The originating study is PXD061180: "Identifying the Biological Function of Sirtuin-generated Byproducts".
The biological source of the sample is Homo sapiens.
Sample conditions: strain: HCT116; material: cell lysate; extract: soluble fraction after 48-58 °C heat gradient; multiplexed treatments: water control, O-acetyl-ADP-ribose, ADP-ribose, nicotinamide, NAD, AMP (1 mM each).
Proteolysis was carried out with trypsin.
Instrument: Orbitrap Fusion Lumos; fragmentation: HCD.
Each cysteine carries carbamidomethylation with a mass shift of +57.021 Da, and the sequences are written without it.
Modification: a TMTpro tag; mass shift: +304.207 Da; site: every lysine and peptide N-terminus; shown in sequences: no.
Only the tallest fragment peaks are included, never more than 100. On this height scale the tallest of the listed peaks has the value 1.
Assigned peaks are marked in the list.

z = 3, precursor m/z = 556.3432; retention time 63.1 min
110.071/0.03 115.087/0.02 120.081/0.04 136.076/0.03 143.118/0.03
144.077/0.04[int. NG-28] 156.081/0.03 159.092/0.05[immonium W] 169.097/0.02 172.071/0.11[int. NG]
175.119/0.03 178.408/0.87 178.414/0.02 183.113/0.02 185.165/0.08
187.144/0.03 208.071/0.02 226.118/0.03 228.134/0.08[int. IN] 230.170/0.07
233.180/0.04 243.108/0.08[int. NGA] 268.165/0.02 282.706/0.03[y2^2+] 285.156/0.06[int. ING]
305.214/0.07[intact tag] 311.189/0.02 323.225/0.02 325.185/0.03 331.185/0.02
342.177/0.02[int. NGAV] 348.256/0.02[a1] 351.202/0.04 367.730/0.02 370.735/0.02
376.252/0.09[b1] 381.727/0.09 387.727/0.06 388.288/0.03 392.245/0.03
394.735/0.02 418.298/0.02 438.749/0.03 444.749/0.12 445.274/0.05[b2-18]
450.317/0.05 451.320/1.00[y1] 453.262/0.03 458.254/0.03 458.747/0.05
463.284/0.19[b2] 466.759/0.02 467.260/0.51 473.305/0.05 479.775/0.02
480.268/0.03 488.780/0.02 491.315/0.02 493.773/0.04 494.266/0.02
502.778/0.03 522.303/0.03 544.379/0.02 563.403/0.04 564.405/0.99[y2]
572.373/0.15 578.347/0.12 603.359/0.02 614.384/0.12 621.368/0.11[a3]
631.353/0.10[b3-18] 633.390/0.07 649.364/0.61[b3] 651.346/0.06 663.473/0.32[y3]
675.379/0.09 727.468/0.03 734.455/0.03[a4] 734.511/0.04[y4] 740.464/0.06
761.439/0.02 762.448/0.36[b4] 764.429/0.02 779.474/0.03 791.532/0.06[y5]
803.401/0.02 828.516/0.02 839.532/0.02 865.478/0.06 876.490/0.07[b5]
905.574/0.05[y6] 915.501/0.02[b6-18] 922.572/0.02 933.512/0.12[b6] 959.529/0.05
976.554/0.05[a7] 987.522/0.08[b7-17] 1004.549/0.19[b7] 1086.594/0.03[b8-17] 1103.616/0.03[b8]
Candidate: ASWINGAVIK (prob. 99%)
Mass error: +0.9 ppm
Backbone bonds with an ion: 9 of 9
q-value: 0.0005
Species: Homo sapiens
Precursor neutral mass: 1666.008 Da